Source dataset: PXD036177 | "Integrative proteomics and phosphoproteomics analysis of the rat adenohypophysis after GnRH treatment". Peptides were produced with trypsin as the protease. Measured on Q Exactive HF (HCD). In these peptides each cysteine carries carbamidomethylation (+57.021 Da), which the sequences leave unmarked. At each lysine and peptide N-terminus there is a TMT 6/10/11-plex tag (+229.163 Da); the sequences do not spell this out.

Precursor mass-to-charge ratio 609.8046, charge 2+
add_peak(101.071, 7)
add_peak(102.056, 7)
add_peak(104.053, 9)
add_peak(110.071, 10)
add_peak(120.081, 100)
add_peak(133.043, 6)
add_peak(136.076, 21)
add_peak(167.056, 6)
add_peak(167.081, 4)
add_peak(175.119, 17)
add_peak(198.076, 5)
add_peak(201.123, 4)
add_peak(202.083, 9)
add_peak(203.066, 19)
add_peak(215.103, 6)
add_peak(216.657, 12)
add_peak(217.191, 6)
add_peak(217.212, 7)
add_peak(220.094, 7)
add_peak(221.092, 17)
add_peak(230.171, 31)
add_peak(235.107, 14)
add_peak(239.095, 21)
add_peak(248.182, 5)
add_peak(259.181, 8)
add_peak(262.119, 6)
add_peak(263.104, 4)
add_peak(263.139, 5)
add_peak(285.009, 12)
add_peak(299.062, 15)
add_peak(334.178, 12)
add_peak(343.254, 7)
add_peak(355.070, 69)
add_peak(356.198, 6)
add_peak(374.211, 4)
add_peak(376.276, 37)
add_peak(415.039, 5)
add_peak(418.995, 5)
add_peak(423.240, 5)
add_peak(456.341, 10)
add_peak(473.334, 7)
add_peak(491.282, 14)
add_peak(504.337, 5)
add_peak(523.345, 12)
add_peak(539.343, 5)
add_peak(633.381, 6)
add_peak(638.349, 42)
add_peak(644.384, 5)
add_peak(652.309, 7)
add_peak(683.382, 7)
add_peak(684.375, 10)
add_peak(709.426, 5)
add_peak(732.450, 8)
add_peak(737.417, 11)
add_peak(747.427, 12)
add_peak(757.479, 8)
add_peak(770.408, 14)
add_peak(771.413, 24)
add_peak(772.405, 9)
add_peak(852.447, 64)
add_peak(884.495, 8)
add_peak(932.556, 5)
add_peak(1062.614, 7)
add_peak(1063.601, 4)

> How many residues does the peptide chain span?
9 amino acid residues.

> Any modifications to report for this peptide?
No, nothing to report.

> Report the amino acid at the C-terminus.
Serine (S).

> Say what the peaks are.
[(220.094, "y2 +NS"), (491.282, "b3 +GFG"), (638.349, "b4 +F"), (737.417, "b5 +V"), (852.447, "b6 +D"), (202.083, "y2-18"), (203.066, "y2-17"), (709.426, "a5"), (120.081, "imm F"), (230.171, "cleaved tag")]

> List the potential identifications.
GFGFVDFNS (0.98)